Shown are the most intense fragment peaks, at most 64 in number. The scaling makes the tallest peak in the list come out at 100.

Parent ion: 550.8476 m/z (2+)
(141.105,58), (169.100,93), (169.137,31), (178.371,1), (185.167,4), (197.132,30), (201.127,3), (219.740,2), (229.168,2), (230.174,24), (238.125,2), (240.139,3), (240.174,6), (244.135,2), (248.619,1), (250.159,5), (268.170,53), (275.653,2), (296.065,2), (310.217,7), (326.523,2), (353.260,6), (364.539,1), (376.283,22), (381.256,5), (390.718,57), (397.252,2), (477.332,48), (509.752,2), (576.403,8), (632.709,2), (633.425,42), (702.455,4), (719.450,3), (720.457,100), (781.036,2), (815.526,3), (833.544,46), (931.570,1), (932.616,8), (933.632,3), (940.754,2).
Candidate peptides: {"APVISGVTK[TMT6plex]": 0.99}
Chemical formula: C47[13C]4H90N11[15N]O14; Monoisotopic mass: 1099.6804 Da; Precursor error: +0.2 ppm; Explained intensity: 86%; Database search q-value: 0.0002
Marked peaks: 376.283 (y1 +K[TMT6plex]); 477.332 (y2 +T); 576.403 (y3 +V); 633.425 (y4 +G); 720.457 (y5 +S); 833.544 (y6 +I); 932.616 (y7 +V); 169.100 (b2 +AP); 268.170 (b3 +V); 381.256 (b4 +I); 815.526 (y6-H2O); 250.159 (b3-H2O); 141.105 (a2); 240.174 (a3); 353.260 (a4); 169.137 (internal PV-CO); 197.132 (internal PV); 201.127 (internal IS); 244.135 (internal SGV); 310.217 (internal PVI); 397.252 (internal PVIS); 230.174 (whole tag)

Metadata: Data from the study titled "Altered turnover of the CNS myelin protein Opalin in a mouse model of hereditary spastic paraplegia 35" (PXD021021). The sample analysed here came from Mus musculus. Sample details: material: brain myelin; mixed conditions: wild type and FA2H knockout at 6, 13 and 17 months. The proteins were cleaved with trypsin. Analysis was carried out on LTQ Orbitrap Velos. Fragment peaks have been charge-reduced to 1+ wherever their charge could be determined.